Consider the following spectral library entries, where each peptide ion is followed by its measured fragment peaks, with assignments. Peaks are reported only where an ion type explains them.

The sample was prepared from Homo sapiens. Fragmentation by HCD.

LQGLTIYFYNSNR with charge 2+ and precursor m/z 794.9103
{242.150, 45}[b2] {299.173, 31}[b3] {384.262, 30}[a4] {412.257, 17}[b4] {608.383, 9}[b6-H2O]
{653.305, 19}[y5] {785.912, 38}[prec-H2O²⁺] {800.372, 40}[y6] {963.436, 100}[y7] {1076.518, 54}[y8]
{1177.571, 79}[y9] {1347.677, 71}[y11]
Certainty: confident, 99%